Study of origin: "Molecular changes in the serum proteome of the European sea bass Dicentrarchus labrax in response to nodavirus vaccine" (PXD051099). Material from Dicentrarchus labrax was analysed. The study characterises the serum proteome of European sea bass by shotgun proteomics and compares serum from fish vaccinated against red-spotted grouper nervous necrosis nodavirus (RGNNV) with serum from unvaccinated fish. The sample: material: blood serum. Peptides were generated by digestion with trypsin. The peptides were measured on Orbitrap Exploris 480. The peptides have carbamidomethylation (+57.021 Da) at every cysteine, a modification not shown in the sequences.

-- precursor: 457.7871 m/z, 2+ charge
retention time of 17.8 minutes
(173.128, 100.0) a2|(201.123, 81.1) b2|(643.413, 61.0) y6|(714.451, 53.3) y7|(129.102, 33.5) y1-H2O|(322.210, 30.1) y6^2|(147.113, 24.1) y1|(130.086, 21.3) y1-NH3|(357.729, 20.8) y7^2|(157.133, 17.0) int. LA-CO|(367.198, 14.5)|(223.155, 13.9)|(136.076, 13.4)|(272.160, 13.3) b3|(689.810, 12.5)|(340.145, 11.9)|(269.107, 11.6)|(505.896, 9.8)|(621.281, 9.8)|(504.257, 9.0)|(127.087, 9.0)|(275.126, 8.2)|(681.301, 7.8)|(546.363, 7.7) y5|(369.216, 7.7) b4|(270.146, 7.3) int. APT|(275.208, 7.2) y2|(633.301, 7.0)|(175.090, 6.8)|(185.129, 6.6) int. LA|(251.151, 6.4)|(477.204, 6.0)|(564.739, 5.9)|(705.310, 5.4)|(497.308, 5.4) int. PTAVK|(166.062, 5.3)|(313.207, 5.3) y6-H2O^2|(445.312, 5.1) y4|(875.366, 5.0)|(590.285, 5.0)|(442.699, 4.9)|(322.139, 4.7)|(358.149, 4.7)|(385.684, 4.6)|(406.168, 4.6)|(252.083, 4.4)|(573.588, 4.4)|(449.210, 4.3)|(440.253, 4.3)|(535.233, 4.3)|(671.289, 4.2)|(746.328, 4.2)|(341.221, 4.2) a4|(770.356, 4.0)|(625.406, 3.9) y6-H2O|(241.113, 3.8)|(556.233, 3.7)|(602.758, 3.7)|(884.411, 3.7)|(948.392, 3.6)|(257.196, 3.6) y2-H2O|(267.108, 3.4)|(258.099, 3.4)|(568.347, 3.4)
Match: SLAPTAVKK
How sure: high, 99%
Other contenders: -
PTMs: none; Formula: C41H75N11O12; Monoisotopic mass: 913.5597 Da; Explained intensity: 66%; Source protein: Inter-alpha-trypsin inhibitor heavy chain 2 (itih2, A0A8C4NZU9); Precursor neutral mass: 913.560 Da; Stretches of unproven order: S1-L2, A6-V7